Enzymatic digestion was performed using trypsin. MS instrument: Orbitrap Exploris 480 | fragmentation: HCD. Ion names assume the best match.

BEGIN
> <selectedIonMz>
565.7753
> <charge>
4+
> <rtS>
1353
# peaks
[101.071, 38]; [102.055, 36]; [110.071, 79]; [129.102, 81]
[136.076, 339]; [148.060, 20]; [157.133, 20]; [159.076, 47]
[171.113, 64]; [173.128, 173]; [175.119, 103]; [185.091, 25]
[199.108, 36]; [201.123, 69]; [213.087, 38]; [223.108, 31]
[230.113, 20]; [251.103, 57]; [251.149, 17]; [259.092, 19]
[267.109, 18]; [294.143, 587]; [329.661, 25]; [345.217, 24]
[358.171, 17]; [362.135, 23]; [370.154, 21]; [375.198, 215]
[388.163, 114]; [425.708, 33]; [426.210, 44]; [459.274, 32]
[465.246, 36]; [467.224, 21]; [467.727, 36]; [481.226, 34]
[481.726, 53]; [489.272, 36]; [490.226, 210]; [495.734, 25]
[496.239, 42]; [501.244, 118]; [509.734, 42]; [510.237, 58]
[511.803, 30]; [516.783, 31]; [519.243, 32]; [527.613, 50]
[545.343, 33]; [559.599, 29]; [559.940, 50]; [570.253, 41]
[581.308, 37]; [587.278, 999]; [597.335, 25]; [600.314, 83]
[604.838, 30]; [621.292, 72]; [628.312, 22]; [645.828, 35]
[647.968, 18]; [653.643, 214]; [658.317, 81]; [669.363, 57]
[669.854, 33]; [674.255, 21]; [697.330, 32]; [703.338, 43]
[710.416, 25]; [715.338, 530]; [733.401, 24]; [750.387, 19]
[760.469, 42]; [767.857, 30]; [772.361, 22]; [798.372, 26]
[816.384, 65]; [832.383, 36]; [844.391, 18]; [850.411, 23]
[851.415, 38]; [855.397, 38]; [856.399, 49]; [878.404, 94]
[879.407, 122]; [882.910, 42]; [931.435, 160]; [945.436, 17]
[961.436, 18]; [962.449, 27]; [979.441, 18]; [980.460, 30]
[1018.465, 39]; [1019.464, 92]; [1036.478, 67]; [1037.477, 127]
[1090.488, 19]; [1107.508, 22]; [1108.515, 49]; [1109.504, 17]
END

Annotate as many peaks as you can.
y(1) 175.119, y(5)^2 345.217, y(7)^2 459.274, y(8)^2 516.783, y(9)^2 581.308, y(10)^2 645.828, y(11)^2 703.338, y(12)^2 767.857, y(13)^2 832.383, y(14)^2 882.910, y(15)^2 931.435, y(15)^3 621.292, y(16)^3 653.643, b(2) 201.123, b(6) 597.335, b(8) 855.397, a(2) 173.128, E immonium 102.055

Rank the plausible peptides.
TVTPPTEEDEEDLDKVRMR
Probability: 0.99
Probable co-eluting peptide: SYHLVDYTGAPDAER (3+, m/z 565.27): b(2) 251.103, y(3) 375.198, b(3) 388.163, y(4) 490.226, b(4) 501.244, y(5) 587.278, b(5) 600.314, y(6) 658.317, b(6) 715.338, y(8) 816.384, b(7) 878.404, b(9) 1036.478, b(10) 1107.508